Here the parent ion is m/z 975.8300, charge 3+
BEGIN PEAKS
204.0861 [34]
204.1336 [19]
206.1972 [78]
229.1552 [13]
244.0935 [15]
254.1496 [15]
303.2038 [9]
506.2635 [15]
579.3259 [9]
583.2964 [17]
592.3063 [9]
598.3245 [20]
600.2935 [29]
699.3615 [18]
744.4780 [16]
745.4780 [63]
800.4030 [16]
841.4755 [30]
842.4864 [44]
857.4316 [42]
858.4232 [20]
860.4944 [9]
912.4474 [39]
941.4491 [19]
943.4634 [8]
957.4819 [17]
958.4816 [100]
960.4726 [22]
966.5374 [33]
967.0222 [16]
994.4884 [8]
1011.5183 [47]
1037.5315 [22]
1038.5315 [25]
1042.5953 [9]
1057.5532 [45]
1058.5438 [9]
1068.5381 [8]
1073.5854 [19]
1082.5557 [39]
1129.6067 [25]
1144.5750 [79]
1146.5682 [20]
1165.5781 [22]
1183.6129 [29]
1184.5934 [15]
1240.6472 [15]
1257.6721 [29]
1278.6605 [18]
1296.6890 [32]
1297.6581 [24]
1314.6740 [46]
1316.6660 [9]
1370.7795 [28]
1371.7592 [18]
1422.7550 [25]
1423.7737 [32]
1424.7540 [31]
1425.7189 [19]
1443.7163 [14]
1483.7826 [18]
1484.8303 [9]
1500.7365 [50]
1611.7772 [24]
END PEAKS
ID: KQQNVDQAVATLQGEGLSVTGTVC[Carbamidomethyl]HVGK isolated at M+1 (0.90)
Formula: C122H206N38O43S
Share of listed intensity explained: 58%
Backbone bonds with an ion: 19 of 27
Precursor neutral mass: 2924.468 Da (M+1 peak)
Order not fixed by the main ion series: K1-V5, D6-A8, C24-H25, G27-K28
Assigned peaks:
y2 204.1336
internal DQ 244.0935
y3 303.2038
b9^2 506.2635
b11-H2O^2 583.2964
b11^2 592.3063
b5 598.3245
y5 600.2935
y6 699.3615
y7 800.4030
y8 857.4316
b8 912.4474
y9-NH3 941.4491
y19^2 957.4819
y9 958.4816
b9-NH3 994.4884
b9 1011.5183
y10 1057.5532
b10 1082.5557
y11 1144.5750
b11-H2O 1165.5781
b11 1183.6129
y12-NH3 1240.6472
y12 1257.6721
b12-H2O 1278.6605
b12 1296.6890
y13-NH3 1297.6581
y13 1314.6740
b13 1424.7540
y14-H2O 1425.7189
y14 1443.7163
y15 1500.7365
y16-NH3 1611.7772

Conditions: Biological source: Homo sapiens. Recorded for this sample: strain: OVISE; material: cultured cells; genotype: ARID1A mutant with tet-inducible wild-type ARID1A; treatment: doxycycline (ARID1A induction); dose: 1 µg/ml; time: 96 h; medium: RPMI 1640 with 10% fetal calf serum. The enzyme used for digestion was trypsin. Fragmented using HCD.